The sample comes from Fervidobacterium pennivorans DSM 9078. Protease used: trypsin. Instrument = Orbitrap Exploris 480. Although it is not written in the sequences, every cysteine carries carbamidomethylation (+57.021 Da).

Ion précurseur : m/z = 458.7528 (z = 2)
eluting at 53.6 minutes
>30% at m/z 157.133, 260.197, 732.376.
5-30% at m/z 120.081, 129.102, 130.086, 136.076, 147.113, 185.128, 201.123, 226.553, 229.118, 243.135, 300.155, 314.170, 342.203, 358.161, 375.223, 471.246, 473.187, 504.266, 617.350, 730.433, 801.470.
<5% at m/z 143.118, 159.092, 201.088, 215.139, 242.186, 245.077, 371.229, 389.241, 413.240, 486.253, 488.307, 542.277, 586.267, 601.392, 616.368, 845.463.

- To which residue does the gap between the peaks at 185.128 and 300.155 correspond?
  The difference is 115.027, which corresponds to aspartate (D), residue mass 115.027.

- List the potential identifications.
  {"ALDIEDIK": 0.99}

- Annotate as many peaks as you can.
  147.113 y1; 260.197 y2; 375.223 y3; 504.266 y4; 617.350 y5; 732.376 y6; 845.463 y7; 185.128 b2; 300.155 b3; 413.240 b4; 542.277 b5; 129.102 y1-H2O; 130.086 y1-NH3; 242.186 y2-H2O; 486.253 y4-H2O; 157.133 a2; 201.123 internal LD-CO; 215.139 internal IE-CO; 229.118 internal LD; 243.135 internal IE; 245.077 internal ED; 342.203 internal LDI; 358.161 internal DIE; 471.246 internal LDIE; 473.187 internal DIED

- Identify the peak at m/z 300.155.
  mz=300.155; ion=b3; description=the first 3 residues (ALD), charge 1+

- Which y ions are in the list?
  y1, y2, y3, y4, y5, y6 and y7.

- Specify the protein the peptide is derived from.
  Reverse gyrase (rgy, H9UDK4), residues 944 to 951.

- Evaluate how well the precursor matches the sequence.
  -0.3 ppm, based on a calculated m/z of 458.7529.